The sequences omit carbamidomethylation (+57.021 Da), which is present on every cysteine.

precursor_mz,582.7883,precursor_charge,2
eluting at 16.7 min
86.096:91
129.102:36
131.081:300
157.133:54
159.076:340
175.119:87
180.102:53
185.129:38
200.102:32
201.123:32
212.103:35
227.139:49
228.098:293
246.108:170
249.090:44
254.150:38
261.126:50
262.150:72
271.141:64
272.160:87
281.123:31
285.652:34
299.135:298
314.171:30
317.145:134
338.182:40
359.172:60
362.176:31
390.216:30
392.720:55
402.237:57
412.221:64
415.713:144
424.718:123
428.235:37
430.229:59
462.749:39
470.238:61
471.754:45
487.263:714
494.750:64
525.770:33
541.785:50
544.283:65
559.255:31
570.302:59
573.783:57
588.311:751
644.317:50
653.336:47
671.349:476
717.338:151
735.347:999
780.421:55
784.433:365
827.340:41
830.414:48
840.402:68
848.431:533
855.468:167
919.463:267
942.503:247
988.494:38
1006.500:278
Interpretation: SASALM[Oxidation]TPQSR
Estimated probability: 99%
Modifications: oxidation on M6 | Formula: C46H81N15O18S | Mass error: +1.4 ppm | Cleavages seen: 8 of 10 | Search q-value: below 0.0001 | Taxon: Toxoplasma gondii | Measured neutral mass: 1163.562 Da | Residues whose order the peaks leave open: S1-A2, P8-Q9
Peak identities:
86.096:91 (imm L/I)
129.102:36 (none)
131.081:300 (a(2))
157.133:54 (int AL-CO)
159.076:340 (b(2))
175.119:87 (y(1))
180.102:53 (none)
185.129:38 (int AL)
200.102:32 (none)
201.123:32 (none)
212.103:35 (none)
227.139:49 (none)
228.098:293 (b(3)-H2O)
246.108:170 (b(3))
249.090:44 (int M[Oxidation]T)
254.150:38 (int SAL-H2O)
261.126:50 (int LM[Oxidation])
262.150:72 (y(2))
271.141:64 (none)
272.160:87 (int SAL)
281.123:31 (none)
285.652:34 (y(5)-H2O++)
299.135:298 (b(4)-H2O)
314.171:30 (none)
317.145:134 (b(4))
338.182:40 (none)
359.172:60 (y(6)-H2O++)
362.176:31 (int LM[Oxidation]T)
390.216:30 (none)
392.720:55 (y(7)-CH4SO++)
402.237:57 (a(5))
412.221:64 (b(5)-H2O)
415.713:144 (y(7)-H2O++)
424.718:123 (y(7)++)
428.235:37 (none)
430.229:59 (b(5))
462.749:39 (none)
470.238:61 (y(4)-NH3)
471.754:45 (none)
487.263:714 (y(4))
494.750:64 (y(9)-H2O++)
525.770:33 (none)
541.785:50 (none)
544.283:65 (none)
559.255:31 (b(6)-H2O)
570.302:59 (y(5)-H2O)
573.783:57 (precursor-H2O++)
588.311:751 (y(5))
644.317:50 (none)
653.336:47 (none)
671.349:476 (y(6)-CH4SO)
717.338:151 (y(6)-H2O)
735.347:999 (y(6))
780.421:55 (none)
784.433:365 (y(7)-CH4SO)
827.340:41 (none)
830.414:48 (y(7)-H2O)
840.402:68 (none)
848.431:533 (y(7))
855.468:167 (y(8)-CH4SO)
919.463:267 (y(8))
942.503:247 (y(9)-CH4SO)
988.494:38 (y(9)-H2O)
1006.500:278 (y(9))

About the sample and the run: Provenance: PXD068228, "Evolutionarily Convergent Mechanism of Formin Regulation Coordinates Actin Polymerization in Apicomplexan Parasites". Species of origin: Toxoplasma gondii ME49. The sample: strain: ME49; extract: in-gel tryptic digest. The peptides come from proteins digested with trypsin. Instrument for these spectra: Orbitrap Eclipse.